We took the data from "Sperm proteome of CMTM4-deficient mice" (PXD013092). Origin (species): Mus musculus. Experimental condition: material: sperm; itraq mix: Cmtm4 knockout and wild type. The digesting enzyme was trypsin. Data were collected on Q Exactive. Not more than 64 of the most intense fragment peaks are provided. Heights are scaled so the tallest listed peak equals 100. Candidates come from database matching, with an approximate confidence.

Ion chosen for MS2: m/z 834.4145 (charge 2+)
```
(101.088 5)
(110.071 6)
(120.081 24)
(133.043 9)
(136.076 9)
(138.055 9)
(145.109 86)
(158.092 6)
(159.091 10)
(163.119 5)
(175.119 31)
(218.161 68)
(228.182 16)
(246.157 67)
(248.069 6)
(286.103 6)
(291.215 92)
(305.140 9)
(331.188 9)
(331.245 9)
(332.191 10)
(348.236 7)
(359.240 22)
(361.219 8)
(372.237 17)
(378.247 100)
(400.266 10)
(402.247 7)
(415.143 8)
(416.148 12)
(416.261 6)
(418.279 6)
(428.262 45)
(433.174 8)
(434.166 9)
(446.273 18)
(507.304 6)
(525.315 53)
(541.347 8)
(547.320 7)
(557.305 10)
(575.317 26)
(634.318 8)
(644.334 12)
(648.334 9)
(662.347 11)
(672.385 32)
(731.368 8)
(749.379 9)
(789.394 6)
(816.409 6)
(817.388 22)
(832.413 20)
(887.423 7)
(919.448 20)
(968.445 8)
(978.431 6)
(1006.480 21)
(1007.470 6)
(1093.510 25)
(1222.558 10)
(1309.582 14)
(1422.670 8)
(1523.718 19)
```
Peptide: (itraq4)-TLSESSSC(cam)FFSK(itraq4), probability 0.99
Molecular formula: C67[13C]6H114N16[15N]2O24S | Monoisotopic mass: 1666.8116 Da | Explained intensity: 73% | Backbone bonds with an ion: 11 of 11 | Source protein: Cation channel sperm-associated auxiliary subunit beta (Catsperb, A2RTF1) | Protein positions: 323-334 | Stretches of unproven order: none
Matched peaks:
```
(101.088 5) "none"
(110.071 6) "none"
(120.081 24) "imm. F"
(133.043 9) "imm. C(cam)"
(136.076 9) "none"
(138.055 9) "none"
(145.109 86) "whole tag"
(158.092 6) "none"
(159.091 10) "none"
(163.119 5) "none"
(175.119 31) "none"
(218.161 68) "a1"
(228.182 16) "none"
(246.157 67) "b1"
(248.069 6) "SC(cam) internal"
(286.103 6) "none"
(291.215 92) "y1"
(305.140 9) "none"
(331.188 9) "none"
(331.245 9) "a2"
(332.191 10) "none"
(348.236 7) "none"
(359.240 22) "b2"
(361.219 8) "y2-NH3"
(372.237 17) "none"
(378.247 100) "y2"
(400.266 10) "none"
(402.247 7) "none"
(415.143 8) "none"
(416.148 12) "none"
(416.261 6) "none"
(418.279 6) "a3"
(428.262 45) "b3-H2O"
(433.174 8) "none"
(434.166 9) "none"
(446.273 18) "b3"
(507.304 6) "y3-H2O"
(525.315 53) "y3"
(541.347 8) "none"
(547.320 7) "a4"
(557.305 10) "b4-H2O"
(575.317 26) "b4"
(634.318 8) "none"
(644.334 12) "b5-H2O"
(648.334 9) "none"
(662.347 11) "b5"
(672.385 32) "y4"
(731.368 8) "b6-H2O"
(749.379 9) "b6"
(789.394 6) "none"
(816.409 6) "none"
(817.388 22) "none"
(832.413 20) "y5"
(887.423 7) "none"
(919.448 20) "y6"
(968.445 8) "none"
(978.431 6) "b8-H2O"
(1006.480 21) "y7"
(1007.470 6) "none"
(1093.510 25) "y8"
(1222.558 10) "y9"
(1309.582 14) "y10"
(1422.670 8) "y11"
(1523.718 19) "none"
```